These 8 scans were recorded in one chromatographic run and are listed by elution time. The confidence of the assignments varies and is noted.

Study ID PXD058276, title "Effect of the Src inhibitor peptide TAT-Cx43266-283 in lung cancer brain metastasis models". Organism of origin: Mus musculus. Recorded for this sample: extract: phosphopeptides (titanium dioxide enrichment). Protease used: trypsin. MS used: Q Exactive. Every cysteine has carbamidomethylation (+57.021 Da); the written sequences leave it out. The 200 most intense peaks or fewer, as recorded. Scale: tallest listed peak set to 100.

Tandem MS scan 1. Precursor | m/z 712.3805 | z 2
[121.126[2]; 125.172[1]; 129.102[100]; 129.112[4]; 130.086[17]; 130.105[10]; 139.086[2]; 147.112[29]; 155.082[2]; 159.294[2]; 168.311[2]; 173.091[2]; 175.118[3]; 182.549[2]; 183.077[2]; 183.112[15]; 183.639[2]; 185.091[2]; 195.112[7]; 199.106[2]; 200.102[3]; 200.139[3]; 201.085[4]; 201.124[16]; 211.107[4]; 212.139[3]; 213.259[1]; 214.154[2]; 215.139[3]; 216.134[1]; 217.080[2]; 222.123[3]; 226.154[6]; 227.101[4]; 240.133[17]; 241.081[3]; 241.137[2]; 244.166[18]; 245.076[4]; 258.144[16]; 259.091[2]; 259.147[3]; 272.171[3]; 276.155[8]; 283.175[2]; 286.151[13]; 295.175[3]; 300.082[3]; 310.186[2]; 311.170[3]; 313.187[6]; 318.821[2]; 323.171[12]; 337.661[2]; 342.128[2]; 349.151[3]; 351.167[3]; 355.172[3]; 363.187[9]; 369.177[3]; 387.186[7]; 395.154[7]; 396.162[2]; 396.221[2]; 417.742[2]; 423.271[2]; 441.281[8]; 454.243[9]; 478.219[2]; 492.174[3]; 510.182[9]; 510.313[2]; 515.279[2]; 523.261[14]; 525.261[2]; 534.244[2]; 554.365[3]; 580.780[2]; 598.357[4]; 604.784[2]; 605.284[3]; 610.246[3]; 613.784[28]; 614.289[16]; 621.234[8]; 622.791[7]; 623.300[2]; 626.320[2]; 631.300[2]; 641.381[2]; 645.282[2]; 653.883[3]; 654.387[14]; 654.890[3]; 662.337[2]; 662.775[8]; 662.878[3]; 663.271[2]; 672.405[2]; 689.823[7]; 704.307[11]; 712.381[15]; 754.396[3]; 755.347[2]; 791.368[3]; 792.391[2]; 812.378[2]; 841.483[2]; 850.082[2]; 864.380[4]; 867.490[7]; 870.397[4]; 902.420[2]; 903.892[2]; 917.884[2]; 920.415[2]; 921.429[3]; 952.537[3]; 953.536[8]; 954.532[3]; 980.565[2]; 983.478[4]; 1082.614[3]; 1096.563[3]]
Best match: KAQIITEKTS(ph)PK
Confidence in the match: 0.85
Alternatives: KAQIITEKT(ph)SPK (0.05)
The doubt is over which residue is modified.
Calculated monoisotopic mass: 1422.7483 Da
Precursor mass error: -1.3 ppm
Organism: Mus musculus
Observed mass: 1422.746 Da
Fragment assignments, assuming the first: 147.112: y1 | 244.166: y2 | 870.397: y7 | 983.478: y8 | 1096.563: y9 | 200.139: b2 | 441.281: b4 | 554.365: b5 | 129.102: y1-18 | 130.086: y1-17 | 226.154: y2-18 | 313.187: y3-98 | 183.112: b2-17 | 310.186: b3-18 | 311.170: b3-17 | 423.271: b4-18 | 1082.614: b10-98 | 712.381: prec(2+) | 130.105: y1-18 13C

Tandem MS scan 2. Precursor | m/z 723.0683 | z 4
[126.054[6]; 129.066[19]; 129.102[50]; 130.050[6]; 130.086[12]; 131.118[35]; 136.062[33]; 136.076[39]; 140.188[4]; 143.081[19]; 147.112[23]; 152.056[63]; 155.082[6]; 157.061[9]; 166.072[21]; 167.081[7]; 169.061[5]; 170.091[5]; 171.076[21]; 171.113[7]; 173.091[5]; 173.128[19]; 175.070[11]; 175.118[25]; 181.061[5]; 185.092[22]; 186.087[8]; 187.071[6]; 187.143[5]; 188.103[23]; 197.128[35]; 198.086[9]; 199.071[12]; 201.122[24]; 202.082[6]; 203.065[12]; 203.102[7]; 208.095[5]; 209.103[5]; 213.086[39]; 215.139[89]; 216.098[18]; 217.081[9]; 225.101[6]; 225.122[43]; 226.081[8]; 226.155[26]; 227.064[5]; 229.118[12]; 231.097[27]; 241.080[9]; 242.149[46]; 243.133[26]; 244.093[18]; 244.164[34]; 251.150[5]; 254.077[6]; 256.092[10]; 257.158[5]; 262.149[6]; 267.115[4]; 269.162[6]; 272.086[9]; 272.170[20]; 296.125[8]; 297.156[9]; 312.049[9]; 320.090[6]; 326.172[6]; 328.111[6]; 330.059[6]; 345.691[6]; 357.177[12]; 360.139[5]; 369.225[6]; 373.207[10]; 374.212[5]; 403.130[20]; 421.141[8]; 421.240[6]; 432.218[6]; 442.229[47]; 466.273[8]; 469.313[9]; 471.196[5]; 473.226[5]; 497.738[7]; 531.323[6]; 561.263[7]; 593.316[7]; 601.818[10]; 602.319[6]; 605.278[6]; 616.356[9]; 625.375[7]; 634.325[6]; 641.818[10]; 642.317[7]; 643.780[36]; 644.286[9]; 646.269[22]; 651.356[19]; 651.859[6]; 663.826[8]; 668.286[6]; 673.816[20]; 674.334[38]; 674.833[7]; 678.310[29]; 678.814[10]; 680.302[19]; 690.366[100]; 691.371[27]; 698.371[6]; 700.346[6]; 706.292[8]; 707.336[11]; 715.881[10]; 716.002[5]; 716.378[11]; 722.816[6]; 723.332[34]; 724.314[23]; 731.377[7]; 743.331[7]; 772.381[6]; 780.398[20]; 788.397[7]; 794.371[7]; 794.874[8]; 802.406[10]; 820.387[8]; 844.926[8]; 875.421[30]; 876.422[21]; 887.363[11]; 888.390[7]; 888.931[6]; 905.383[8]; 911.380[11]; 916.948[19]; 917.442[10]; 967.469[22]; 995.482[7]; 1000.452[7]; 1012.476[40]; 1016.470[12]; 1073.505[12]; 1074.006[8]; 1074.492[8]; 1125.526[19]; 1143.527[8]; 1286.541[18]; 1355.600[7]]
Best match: LQDSSDPDTGSEEEVSSRLS(ph)PPHSPR
Confidence in the match: 0.50
Alternatives: LQDSSDPDTGSEEEVS(ph)SRLSPPHSPR (0.30); LQDSSDPDTGSEEEVSS(ph)RLSPPHSPR (0.15)
The doubt is over which residue is modified.
Organism: Mus musculus
Observed mass: 2888.244 Da
Fragment assignments, assuming the first: 175.118: y1 | 272.170: y2 | 593.316: y5 | 297.156: y5(2+) | 690.366: y6 | 345.691: y6(2+) | 700.346: y12(2+) | 1016.470: y18(2+) | 242.149: b2 | 357.177: b3 | 646.269: b6 | 743.331: b7 | 601.818: y11-98(2+) | 641.818: y11-18(2+) | 651.356: y12-98(2+) | 715.881: y13-98(2+) | 780.398: y14-98(2+) | 820.387: y14-18(2+) | 844.926: y15-98(2+) | 916.948: y17-98(2+) | 967.469: y18-98(2+) | 1073.505: y20-98(2+) | 225.122: b2-17 | 328.111: int. DPD | 602.319: y11-98(2+) 13C | 642.317: y11-18(2+) 13C | 651.859: y12-98(2+) 13C | 691.371: y6 13C | 716.378: y13-98(2+) 13C | 917.442: y17-98(2+) 13C | 1074.006: y20-98(2+) 13C

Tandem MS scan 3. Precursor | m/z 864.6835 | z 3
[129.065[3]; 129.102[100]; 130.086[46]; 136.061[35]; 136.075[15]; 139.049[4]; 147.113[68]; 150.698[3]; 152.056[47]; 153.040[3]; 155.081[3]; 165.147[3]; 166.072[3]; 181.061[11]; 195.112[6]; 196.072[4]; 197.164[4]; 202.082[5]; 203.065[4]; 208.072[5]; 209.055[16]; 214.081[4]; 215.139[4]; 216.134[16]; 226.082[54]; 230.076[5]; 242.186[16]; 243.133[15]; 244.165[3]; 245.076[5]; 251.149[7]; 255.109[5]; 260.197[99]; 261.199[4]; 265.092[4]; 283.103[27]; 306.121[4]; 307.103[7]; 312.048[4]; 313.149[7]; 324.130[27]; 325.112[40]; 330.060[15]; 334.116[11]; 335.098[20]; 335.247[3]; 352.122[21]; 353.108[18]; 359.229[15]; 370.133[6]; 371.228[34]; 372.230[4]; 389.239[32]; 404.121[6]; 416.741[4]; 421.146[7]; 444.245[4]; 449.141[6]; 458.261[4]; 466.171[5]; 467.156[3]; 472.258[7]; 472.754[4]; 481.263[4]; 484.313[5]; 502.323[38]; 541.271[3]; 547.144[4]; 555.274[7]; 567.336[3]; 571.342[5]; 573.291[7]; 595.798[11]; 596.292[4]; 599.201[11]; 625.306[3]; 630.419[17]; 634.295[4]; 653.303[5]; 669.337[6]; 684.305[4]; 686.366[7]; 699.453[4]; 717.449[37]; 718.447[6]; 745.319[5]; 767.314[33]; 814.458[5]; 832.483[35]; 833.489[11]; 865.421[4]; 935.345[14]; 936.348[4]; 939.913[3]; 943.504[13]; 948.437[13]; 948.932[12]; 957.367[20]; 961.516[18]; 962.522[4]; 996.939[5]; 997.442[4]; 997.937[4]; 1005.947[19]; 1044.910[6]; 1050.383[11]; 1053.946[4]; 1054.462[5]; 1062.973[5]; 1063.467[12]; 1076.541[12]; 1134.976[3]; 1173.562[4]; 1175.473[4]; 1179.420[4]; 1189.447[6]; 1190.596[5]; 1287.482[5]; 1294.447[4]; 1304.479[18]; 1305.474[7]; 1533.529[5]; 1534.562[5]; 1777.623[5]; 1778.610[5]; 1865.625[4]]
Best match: (pyro)-QNGSNDSDRYS(ph)DNDEDSKIELK
Confidence in the match: 0.90
Alternatives: (pyro)-QNGSNDS(ph)DRYSDNDEDSKIELK (0.05)
The doubt is over which residue is modified.
Calculated monoisotopic mass: 2591.0297 Da
Precursor mass error: -0.4 ppm
Organism: Mus musculus
Observed mass: 2591.029 Da
Fragment assignments, assuming the first: 147.113: y1 | 260.197: y2 | 389.239: y3 | 502.323: y4 | 630.419: y5 | 717.449: y6 | 359.229: y6(2+) | 832.483: y7 | 416.741: y7(2+) | 961.516: y8 | 481.263: y8(2+) | 1076.541: y9 | 1190.596: y10 | 595.798: y10(2+) | 226.082: b2 | 283.103: b3 | 370.133: b4 | 599.201: b6 | 957.367: b9 | 129.102: y1-18 | 130.086: y1-17 | 242.186: y2-18 | 371.228: y3-18 | 484.313: y4-18 | 814.458: y7-18 | 943.504: y8-18 | 472.258: y8-18(2+) | 472.754: y8-17(2+) | 1173.562: y10-17 | 948.437: y16-98(2+) | 1005.947: y17-98(2+) | 1062.973: y18-98(2+) | 1175.473: y20-17(2+) | 208.072: b2-18 | 209.055: b2-17 | 265.092: b3-18 | 352.122: b4-18 | 353.108: b4-17 | 466.171: b5-18 | 467.156: b5-17 | 1189.447: b11-98 | 1304.479: b12-98 | 1777.623: b16-98 | 255.109: a3 | 202.082: int. SN | 203.065: int. DS | 215.139: int. IE-28 | 216.134: int. SK | 230.076: int. ND | 243.133: int. IE | 245.076: int. DE | 444.245: int. DSKI | 458.261: int. SKIE | 136.075: imm Y | 261.199: y2 13C | 372.230: y3-18 13C | 718.447: y6 13C | 833.489: y7 13C | 948.932: y16-98(2+) 13C | 962.522: y8 13C | 1305.474: b12-98 13C

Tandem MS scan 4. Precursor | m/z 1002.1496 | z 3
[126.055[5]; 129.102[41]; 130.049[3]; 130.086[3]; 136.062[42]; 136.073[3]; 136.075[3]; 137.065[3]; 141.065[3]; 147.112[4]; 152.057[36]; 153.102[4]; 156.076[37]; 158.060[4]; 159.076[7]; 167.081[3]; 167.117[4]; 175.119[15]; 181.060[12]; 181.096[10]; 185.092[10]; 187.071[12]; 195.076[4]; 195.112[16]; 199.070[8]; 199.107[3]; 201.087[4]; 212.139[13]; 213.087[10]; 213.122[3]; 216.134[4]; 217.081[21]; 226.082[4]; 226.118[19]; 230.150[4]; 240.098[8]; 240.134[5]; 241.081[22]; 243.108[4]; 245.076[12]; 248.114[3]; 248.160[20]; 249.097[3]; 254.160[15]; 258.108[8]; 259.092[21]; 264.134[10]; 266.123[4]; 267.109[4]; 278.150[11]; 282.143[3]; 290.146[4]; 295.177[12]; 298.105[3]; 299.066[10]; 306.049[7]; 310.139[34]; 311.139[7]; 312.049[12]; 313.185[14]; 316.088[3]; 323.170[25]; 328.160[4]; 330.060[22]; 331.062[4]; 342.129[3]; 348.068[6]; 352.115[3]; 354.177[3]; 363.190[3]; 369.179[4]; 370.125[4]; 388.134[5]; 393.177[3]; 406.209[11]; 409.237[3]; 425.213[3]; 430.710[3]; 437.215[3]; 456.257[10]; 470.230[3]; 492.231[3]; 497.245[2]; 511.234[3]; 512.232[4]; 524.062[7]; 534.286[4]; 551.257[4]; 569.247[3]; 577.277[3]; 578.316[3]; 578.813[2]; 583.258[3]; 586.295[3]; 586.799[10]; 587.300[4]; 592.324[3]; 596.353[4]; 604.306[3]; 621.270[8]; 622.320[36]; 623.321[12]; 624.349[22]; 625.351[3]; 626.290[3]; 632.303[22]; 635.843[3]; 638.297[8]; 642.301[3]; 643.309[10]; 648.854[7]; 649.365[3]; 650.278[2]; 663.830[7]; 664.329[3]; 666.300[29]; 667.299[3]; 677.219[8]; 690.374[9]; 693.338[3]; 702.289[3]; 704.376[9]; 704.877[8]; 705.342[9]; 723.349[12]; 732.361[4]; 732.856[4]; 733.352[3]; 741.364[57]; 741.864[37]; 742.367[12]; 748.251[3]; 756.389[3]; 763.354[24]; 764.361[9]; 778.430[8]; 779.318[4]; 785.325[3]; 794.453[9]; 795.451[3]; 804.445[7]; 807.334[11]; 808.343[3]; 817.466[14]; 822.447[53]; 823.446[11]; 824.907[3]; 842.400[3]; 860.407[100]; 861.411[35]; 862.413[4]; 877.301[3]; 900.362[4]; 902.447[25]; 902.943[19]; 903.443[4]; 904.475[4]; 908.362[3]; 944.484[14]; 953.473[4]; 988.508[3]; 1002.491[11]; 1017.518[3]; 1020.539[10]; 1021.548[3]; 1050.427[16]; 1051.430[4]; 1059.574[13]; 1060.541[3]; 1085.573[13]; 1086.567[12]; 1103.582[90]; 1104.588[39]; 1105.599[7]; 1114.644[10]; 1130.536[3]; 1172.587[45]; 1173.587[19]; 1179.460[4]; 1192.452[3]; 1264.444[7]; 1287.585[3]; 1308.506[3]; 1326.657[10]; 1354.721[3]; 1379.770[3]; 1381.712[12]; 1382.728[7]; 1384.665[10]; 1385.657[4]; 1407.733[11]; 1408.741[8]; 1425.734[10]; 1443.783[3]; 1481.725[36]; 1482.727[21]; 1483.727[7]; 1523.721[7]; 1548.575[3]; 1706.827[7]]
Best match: RPTTPAPTPTT(ph)PPQPPDPSKPPPGPMQH
Confidence in the match: 0.95
Alternatives: n/a
Calculated monoisotopic mass: 3003.4314 Da
Precursor mass error: -1.5 ppm
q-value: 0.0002
Organism: Mus musculus
Observed mass: 3003.427 Da
Fragment assignments: 156.076: y1 | 512.232: y4 | 569.247: y5 | 666.300: y6 | 763.354: y7 | 860.407: y8 | 430.710: y8(2+) | 988.508: y9 | 1172.587: y11 | 586.799: y11(2+) | 1384.665: y13 | 1481.725: y14 | 741.364: y14(2+) | 1706.827: y16 | 902.447: y17(2+) | 254.160: b2 | 456.257: b4 | 624.349: b6 | 822.447: b8 | 1020.539: b10 | 1523.721: b14 | 266.123: y2-18 | 267.109: y2-17 | 732.361: y14-18(2+) | 704.376: b7-17 | 804.445: b8-18 | 1103.582: b11-98 | 1425.734: b14-98 | 596.353: a6 | 794.453: a8 | 167.081: int. PS-18 | 167.117: int. PP-28 | 181.096: int. PT-18 | 185.092: int. PS | 195.112: int. PP | 199.107: int. PT | 213.087: int. PD | 216.134: int. SK | 226.118: int. PQ | 295.177: int. PSK-18 | 310.139: int. PPD | 313.185: int. PSK | 323.170: int. PPQ | 511.234: int. PGPMQ | 577.277: int. PPPGPM | 622.320: int. PPDPSK | 632.303: int. PPQPPD | 702.289: int. PTT(ph)PPQ | 311.139: int. PPD 13C | 587.300: y11(2+) 13C | 623.321: int. PPDPSK 13C | 625.351: b6 13C | 667.299: y6 13C | 741.864: y14(2+) 13C | 742.367: y14(2+) 13C2 | 764.361: y7 13C | 795.451: a8 13C | 823.446: b8 13C | 861.411: y8 13C | 862.413: y8 13C2 | 902.943: y17(2+) 13C | 903.443: y17(2+) 13C2 | 1021.548: b10 13C | 1104.588: b11-98 13C | 1105.599: b11-98 13C2 | 1173.587: y11 13C | 1385.657: y13 13C | 1482.727: y14 13C | 1483.727: y14 13C2

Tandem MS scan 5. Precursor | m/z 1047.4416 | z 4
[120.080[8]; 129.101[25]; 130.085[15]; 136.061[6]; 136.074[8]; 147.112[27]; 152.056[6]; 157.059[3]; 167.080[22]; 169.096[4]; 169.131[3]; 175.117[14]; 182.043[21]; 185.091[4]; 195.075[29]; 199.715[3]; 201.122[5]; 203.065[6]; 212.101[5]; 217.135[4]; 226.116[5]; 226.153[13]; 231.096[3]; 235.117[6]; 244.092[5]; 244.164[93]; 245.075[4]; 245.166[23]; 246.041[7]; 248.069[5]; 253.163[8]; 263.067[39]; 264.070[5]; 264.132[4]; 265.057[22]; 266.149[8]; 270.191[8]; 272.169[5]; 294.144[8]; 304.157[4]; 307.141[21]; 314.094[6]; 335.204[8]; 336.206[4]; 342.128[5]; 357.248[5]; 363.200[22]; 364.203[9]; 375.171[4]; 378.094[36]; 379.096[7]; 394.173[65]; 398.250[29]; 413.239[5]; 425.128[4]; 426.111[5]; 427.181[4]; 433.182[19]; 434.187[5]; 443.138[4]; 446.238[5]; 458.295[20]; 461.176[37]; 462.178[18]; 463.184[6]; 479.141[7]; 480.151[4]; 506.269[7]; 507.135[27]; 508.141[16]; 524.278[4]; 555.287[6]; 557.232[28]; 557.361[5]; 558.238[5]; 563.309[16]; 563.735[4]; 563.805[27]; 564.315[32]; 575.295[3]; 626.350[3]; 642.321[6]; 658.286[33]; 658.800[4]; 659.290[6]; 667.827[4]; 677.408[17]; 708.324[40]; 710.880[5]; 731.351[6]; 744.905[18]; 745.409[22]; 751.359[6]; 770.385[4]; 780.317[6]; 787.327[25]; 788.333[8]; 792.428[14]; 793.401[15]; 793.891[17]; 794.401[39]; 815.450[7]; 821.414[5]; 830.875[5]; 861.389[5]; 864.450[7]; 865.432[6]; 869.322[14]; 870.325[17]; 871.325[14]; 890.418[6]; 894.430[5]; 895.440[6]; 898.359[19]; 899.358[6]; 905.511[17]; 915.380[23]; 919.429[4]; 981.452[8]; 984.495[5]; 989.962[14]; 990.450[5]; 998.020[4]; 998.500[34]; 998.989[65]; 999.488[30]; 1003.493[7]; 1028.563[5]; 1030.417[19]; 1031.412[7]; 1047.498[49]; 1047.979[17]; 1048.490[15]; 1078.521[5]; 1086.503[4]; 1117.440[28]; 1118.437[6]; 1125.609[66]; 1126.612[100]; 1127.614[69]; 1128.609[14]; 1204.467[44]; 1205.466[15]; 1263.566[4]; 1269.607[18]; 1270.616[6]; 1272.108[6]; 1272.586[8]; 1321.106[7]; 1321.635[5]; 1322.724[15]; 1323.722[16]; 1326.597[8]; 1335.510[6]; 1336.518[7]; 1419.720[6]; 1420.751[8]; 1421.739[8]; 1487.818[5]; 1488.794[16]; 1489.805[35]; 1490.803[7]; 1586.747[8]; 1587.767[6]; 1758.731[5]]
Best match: IRQPS(ph)IDLTDDDQTSSVPHSAIS(ph)DIMSSDQETYSCK
Confidence in the match: 0.20
Alternatives: IRQPS(ph)IDLTDDDQTS(ph)SVPHSAISDIMSSDQETYSCK (0.20); IRQPS(ph)IDLTDDDQTSS(ph)VPHSAISDIMSSDQETYSCK (0.20); IRQPS(ph)IDLTDDDQTSSVPHS(ph)AISDIMSSDQETYSCK (0.20); other (0.20)
The doubt is over which residue is modified.
Observed mass: 4185.737 Da
Fragment assignments, assuming the first: 147.112: y1 | 307.141: y2 | 394.173: y3 | 557.232: y4 | 658.286: y5 | 787.327: y6 | 915.380: y7 | 1030.417: y8 | 1117.440: y9 | 1204.467: y10 | 1335.510: y11 | 270.191: b2 | 398.250: b3 | 890.418: b7 | 1003.493: b8 | 129.101: y1-18 | 130.085: y1-17 | 898.359: y7-17 | 253.163: b2-17 | 564.315: b5-98 | 677.408: b6-98 | 792.428: b7-98 | 905.511: b8-98 | 658.800: b11-18(2+) | 1263.566: b23-98(2+) | 1321.106: b24-98(2+) | 506.269: int. PHSAI | 136.074: imm Y | 558.238: y4 13C | 659.290: y5 13C | 788.333: y6 13C | 899.358: y7-17 13C | 1031.412: y8 13C | 1118.437: y9 13C | 1205.466: y10 13C | 1336.518: y11 13C

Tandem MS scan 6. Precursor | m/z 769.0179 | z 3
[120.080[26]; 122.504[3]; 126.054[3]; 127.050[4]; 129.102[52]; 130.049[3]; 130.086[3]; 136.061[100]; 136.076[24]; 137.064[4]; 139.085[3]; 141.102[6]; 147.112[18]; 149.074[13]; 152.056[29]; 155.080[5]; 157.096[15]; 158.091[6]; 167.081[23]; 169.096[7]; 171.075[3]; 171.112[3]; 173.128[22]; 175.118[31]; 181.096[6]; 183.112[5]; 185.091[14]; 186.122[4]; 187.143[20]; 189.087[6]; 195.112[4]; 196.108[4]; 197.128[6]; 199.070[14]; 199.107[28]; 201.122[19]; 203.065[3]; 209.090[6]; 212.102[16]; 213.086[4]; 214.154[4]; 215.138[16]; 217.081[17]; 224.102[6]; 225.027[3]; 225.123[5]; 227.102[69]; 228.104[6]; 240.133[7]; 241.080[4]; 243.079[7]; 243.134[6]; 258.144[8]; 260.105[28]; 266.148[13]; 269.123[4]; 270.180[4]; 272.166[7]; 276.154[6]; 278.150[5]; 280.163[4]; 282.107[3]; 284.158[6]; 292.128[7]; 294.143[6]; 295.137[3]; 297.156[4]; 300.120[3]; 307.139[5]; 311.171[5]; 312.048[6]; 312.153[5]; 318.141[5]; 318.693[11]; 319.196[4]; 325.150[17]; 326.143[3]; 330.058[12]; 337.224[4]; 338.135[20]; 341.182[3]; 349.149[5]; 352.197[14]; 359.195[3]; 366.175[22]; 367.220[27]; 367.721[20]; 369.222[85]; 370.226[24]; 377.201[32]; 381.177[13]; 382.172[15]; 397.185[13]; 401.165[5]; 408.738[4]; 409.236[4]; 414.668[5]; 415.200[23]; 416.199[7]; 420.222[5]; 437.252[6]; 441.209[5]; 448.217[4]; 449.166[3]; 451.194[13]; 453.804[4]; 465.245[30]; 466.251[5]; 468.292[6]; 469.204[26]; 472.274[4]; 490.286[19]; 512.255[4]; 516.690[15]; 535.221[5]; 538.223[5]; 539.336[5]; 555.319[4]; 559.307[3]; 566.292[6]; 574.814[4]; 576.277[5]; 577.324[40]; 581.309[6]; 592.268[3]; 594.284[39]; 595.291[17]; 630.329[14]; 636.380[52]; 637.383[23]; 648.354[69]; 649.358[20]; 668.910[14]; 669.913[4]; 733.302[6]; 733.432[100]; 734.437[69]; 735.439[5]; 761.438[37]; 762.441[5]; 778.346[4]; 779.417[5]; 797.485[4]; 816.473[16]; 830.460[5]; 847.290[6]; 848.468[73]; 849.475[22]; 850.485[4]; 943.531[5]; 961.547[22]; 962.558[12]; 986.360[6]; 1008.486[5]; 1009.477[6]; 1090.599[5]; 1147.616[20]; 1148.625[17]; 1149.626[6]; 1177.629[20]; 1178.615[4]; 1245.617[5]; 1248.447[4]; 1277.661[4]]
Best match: (pyro)-QEPEPGPNVEPSFT(ph)PPAVPPR
Confidence in the match: 0.75
Alternatives: (pyro)-QEPEPGPNVEPS(ph)FTPPAVPPR (0.10)
The doubt is over which residue is modified.
Organism: Mus musculus
Observed mass: 2304.032 Da
Fragment assignments, assuming the first: 175.118: y1 | 272.166: y2 | 369.222: y3 | 468.292: y4 | 539.336: y5 | 636.380: y6 | 318.693: y6(2+) | 733.432: y7 | 367.220: y7(2+) | 241.080: b2 | 338.135: b3 | 158.091: y1-17 | 352.197: y3-17 | 816.473: y8-98 | 408.738: y8-98(2+) | 1147.616: y11-98 | 449.166: b4-18 | 213.086: a2 | 266.148: int. PPA | 269.123: int. GPN | 311.171: int. PNV | 366.175: int. PGPN | 381.177: int. PEPG | 465.245: int. PGPNV | 592.268: int. PEPGPN | 594.284: int. PGPNVE | 120.080: imm F | 319.196: y6(2+) 13C | 367.721: y7(2+) 13C | 370.226: y3 13C | 409.236: y8-98(2+) 13C | 466.251: int. PGPNV 13C | 595.291: int. PGPNVE 13C | 637.383: y6 13C | 734.437: y7 13C | 735.439: y7 13C2 | 1148.625: y11-98 13C | 1149.626: y11-98 13C2

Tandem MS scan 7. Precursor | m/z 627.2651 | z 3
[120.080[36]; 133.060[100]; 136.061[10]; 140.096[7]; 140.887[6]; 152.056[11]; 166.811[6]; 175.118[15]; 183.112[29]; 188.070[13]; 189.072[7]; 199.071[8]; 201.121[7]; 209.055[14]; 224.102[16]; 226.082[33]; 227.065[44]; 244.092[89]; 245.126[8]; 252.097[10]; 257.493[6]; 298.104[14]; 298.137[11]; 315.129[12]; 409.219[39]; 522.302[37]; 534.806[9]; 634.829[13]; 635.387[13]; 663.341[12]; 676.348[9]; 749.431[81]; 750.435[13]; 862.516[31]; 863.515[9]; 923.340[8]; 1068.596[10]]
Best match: DQATS(ph)MS(ph)HINLLFSR
Confidence in the match: 0.65
Alternatives: DQAT(ph)SMS(ph)HINLLFSR (0.30)
The doubt is over which residue is modified.
Organism: Mus musculus
Observed mass: 1878.773 Da
Fragment assignments, assuming the first: 175.118: y1 | 409.219: y3 | 522.302: y4 | 635.387: y5 | 749.431: y6 | 862.516: y7 | 244.092: b2 | 315.129: b3 | 245.126: y2-17 | 1068.596: y9-98 | 534.806: y9-98(2+) | 226.082: b2-18 | 227.065: b2-17 | 298.104: b3-17 | 120.080: imm F | 750.435: y6 13C | 863.515: y7 13C

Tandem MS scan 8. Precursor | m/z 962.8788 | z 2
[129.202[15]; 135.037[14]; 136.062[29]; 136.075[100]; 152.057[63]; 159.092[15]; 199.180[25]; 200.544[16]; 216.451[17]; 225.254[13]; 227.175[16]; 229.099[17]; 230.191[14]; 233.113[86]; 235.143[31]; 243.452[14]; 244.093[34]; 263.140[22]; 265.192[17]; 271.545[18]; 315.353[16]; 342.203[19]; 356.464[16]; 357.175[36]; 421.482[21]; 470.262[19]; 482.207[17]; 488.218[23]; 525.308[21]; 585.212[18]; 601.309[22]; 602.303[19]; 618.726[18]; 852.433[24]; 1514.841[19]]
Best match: ILDQMPAT(ph)PSS(ph)PMYVD
Confidence in the match: 0.70
Alternatives: ILDQMPAT(ph)PS(ph)SPMYVD (0.10); ILDQMPATPS(ph)S(ph)PMYVD (0.05)
The doubt is over which residue is modified.
Organism: Mus musculus
Observed mass: 1923.743 Da
Fragment assignments, assuming the first: 233.113: y2 | 227.175: b2 | 342.203: b3 | 470.262: b4 | 601.309: b5 | 852.433: b8-98 | 199.180: a2 | 357.175: int. LDQ | 488.218: int. LDQM | 136.075: imm Y